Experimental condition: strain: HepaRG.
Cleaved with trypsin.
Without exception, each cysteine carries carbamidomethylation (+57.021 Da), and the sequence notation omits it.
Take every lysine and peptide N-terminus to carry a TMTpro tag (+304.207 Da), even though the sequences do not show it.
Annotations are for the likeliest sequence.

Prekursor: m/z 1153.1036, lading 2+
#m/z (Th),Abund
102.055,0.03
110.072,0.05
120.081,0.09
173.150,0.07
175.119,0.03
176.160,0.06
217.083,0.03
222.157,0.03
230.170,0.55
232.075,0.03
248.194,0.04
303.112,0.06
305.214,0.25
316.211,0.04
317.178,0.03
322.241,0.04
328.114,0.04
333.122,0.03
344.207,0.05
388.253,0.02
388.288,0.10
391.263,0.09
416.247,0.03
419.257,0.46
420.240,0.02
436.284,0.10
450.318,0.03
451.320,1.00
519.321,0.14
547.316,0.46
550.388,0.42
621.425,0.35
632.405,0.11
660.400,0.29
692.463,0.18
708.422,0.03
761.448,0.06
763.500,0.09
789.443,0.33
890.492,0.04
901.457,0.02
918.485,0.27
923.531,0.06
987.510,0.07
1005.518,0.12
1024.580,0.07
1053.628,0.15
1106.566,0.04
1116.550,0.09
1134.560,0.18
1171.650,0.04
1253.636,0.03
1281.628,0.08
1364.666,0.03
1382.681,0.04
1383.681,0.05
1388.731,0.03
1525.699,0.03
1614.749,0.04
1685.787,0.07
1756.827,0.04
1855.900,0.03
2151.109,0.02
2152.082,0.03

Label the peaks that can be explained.
y1+ +K 451.320
y2+ +V 550.388
y3+ +A 621.425
y4+ +A 692.463
y5+ +A 763.500
y6+ +C 923.531
y7+ +T 1024.580
y8+ +F 1171.650
b1+ +N 419.257
b2+ +Q 547.316
b3+ +L 660.400
b4+ +E 789.443
b5+ +E 918.485
b6+ +S 1005.518
b7+ +E 1134.560
b8+ +F 1281.628
b9+ +T 1382.681
b5-NH3+ 901.457
b6-H2O+ 987.510
b7-H2O+ 1116.550
b9-H2O+ 1364.666
a1+ 391.263
a2+ 519.321
a3+ 632.405
a4+ 761.448
a5+ 890.492
a7+ 1106.566
a8+ 1253.636
int ES 217.083
int CA 232.075
int CAA 303.112
int TCA 333.122
immonium E 102.055
immonium F 120.081
whole tag 305.214
b9+ isotope 1383.681

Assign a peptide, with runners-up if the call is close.
  NQLEESEFTCAAAVK, near certain, 99%

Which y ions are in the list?
y1, y2, y3, y4, y5, y6, y7 and y8.

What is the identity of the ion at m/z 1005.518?
m/z 1005.518 is due to b6+, that is, the first 6 residues (NQLEES), charge 1+.

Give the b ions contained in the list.
b1, b2, b3, b4, b5, b6, b7, b8 and b9.